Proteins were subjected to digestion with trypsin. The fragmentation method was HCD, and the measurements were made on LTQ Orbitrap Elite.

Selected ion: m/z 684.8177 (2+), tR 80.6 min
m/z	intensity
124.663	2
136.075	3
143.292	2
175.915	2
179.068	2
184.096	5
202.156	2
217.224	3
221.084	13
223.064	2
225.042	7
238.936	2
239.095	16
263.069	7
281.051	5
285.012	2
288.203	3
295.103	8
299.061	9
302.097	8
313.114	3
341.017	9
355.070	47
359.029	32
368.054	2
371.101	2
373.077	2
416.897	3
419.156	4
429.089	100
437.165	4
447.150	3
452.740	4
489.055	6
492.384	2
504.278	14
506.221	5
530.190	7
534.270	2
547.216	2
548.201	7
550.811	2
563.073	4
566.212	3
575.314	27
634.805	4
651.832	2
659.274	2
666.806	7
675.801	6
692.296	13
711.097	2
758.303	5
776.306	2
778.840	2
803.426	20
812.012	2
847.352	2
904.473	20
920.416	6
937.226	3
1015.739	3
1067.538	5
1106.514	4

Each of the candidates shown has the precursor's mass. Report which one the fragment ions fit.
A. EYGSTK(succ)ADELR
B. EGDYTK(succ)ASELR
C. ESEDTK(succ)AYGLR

Chosen: B (EGDYTK(succ)ASELR). Matched fragment ions of the b and y series: 2 for A, 10 for B and 1 for C.

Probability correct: 0.99
Identified fragments: 575.314: y5, 803.426: y6, 904.473: y7, 504.278: y4, 302.097: b3, 548.201: b5-H2O, 1067.538: y8, 452.740: y7^2, 437.165: GDYT internal, 288.203: y2, 136.075: immonium Y, 566.212: b5, 447.150: b4-H2O, 534.270: y8^2, 776.306: b6-H2O, 847.352: b7-H2O